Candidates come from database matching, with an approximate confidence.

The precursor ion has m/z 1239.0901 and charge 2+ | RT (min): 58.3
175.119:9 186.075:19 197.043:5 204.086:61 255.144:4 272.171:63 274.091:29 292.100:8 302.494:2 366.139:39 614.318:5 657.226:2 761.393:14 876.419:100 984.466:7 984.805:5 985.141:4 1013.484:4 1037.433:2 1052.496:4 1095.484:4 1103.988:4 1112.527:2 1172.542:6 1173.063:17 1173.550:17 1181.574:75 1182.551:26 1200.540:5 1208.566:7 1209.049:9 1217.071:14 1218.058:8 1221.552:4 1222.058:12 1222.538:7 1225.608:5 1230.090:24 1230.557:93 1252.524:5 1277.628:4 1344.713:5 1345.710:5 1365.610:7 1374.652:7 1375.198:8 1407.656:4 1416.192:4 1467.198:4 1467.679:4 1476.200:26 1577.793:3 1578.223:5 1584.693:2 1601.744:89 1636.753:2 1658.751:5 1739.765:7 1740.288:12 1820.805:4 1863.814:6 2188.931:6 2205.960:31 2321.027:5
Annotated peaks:
| m/z | ion |
|---|---|
| 175.119 | y1 +R |
| 272.171 | y2 +P |
| 1037.433 | y8 |
| 1252.524 | y10 +TN |
| 1365.610 | y11 +I |
| 1601.744 | y13 +HV |
| 1863.814 | y15 +FD |
| 1181.574 | y19++ |
| 614.318 | b5 |
| 761.393 | b6 +F |
| 876.419 | b7 +D |
| 1013.484 | b8 +H |
| 1112.527 | b9 +V |
| 1225.608 | b10 +I |
| 2205.960 | b18 |
| 255.144 | y2-NH3 |
| 1584.693 | y13-NH3 |
| 1172.542 | y19-H2O++ |
| 1173.063 | y19-NH3++ |
| 2188.931 | b18-NH3 |
| 1230.090 | parent-H2O++ |
| 1230.557 | parent-NH3++ |
Putative peptide: DQTIRFDHVITNMNNNYEPR
Match confidence: 0.99
Modifications: none
Chemical formula: C105H161N33O35S
Mass error: +4.2 ppm
Explained intensity: 58%
Bonds covered: 10 of 19
Protein: Complement C1q subcomponent subunit B (C1QB, P02746)
Measured neutral mass: 2476.166 Da

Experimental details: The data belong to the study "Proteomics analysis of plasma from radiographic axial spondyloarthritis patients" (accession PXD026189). Sample from Homo sapiens. Sample conditions: material: depleted plasma; treatment: adalimumab; clinical group: axial spondyloarthritis, non-responder. The sample was digested using trypsin. The mass spectrometer was Q Exactive HF.